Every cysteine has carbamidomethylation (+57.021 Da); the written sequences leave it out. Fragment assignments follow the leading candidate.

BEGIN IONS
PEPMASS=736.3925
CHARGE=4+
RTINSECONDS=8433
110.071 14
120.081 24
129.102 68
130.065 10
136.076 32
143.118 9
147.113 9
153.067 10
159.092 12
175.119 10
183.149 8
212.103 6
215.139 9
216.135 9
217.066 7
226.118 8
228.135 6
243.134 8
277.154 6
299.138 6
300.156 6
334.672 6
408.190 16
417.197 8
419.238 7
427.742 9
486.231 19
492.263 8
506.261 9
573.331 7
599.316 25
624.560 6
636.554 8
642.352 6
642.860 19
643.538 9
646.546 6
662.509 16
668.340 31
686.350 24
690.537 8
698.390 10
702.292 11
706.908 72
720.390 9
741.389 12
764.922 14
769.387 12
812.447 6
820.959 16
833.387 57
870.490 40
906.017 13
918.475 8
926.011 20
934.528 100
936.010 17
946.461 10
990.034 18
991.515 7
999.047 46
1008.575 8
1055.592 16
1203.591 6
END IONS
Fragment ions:
m/z 147.113: y(1)+ +K
m/z 706.908: y(12)++
m/z 820.959: y(14)++ +LD
m/z 870.490: y(15)++ +V
m/z 906.017: y(16)++ +A
m/z 934.528: y(17)++ +G
m/z 999.047: y(18)++ +E
m/z 1055.592: y(19)++ +L
m/z 486.231: b(4)+
m/z 599.316: b(5)+ +I
m/z 686.350: b(6)+ +S
m/z 833.387: b(7)+ +M(ox)
m/z 417.197: b(7)++
m/z 946.461: b(8)+ +L
m/z 129.102: y(1)-H2O+
m/z 216.135: y(2)-H2O+
m/z 698.390: y(12)-NH3++
m/z 812.447: y(14)-NH3++
m/z 926.011: y(17)-NH3++
m/z 990.034: y(18)-H2O++
m/z 668.340: b(6)-H2O+
m/z 334.672: b(6)-H2O++
m/z 769.387: b(7)-CH4SO+
m/z 408.190: b(7)-H2O++
m/z 918.475: a(8)+
m/z 720.390: p-CH4SO++++
m/z 215.139: internal EI-CO
m/z 228.135: internal GAV
m/z 243.134: internal EI
m/z 300.156: internal LEG
m/z 136.076: immonium Y
Peptide: ERAEISM(ox)LEGAVLDIRYGVSRIAYSK (fairly confident, 90%)
Calculated mass: 2941.5331 Da
Intensity explained: 69%
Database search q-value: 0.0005
Protein: Glutathione S-transferase class-mu 26 kDa isozyme (P08515)
Protein positions: 88-113

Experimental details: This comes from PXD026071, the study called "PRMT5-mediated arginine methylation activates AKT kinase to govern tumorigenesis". The sample was prepared from Homo sapiens. Sample conditions: strain: HEK293T; material: cells; genotype: HA-AKT1 overexpression; time: 48 h post transfection; extract: HA immunoprecipitation, AKT1 gel band. The proteins had been digested by trypsin. Which instrument and fragmentation? Orbitrap Fusion Lumos and HCD.